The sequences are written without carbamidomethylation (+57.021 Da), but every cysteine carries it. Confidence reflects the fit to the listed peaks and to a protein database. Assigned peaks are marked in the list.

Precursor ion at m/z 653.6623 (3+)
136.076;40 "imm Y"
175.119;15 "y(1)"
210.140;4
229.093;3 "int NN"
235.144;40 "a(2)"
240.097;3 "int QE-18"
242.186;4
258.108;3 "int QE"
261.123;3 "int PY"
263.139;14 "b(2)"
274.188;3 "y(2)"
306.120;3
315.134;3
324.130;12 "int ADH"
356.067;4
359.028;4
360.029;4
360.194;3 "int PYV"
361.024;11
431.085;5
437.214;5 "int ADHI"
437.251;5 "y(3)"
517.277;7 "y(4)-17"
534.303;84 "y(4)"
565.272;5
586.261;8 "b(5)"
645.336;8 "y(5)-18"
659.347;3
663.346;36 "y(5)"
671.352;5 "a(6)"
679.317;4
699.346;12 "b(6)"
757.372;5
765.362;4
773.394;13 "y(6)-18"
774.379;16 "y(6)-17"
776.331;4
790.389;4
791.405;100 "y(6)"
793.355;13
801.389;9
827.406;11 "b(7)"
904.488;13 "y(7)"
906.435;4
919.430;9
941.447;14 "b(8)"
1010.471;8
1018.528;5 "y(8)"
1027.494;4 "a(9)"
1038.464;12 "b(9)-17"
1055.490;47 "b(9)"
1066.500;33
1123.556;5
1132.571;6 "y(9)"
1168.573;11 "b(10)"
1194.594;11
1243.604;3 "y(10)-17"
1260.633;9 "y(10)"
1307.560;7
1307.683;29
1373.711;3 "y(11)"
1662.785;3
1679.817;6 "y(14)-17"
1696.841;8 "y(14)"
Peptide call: YVADHIQNNIQEPYVR
Conf.: high
Modifications: none; Explained intensity: 75%; Bond coverage: 12 of 15; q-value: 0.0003; From protein: Vitamin B12-dependent ribonucleotide reductase (nrdZ, A0A060HI75); Precursor neutral mass: 1957.965 Da; Residues the ladder does not order: Y1-V2, A3-H5

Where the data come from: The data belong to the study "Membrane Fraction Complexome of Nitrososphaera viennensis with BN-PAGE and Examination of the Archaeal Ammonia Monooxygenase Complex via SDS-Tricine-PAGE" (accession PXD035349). Sample organism: Nitrososphaera viennensis EN76. Recorded for this sample: strain: EN76; material: membrane fraction; medium: freshwater medium with ammonium chloride and pyruvate; setting: continuous bioreactor culture; extract: n-dodecyl-beta-D-maltoside solubilised membrane proteins, gel bands. Digestion was done with trypsin. Note that the instrument was Q Exactive HF. Processing: isotope clusters collapsed and converted to charge 1; other peaks left as measured.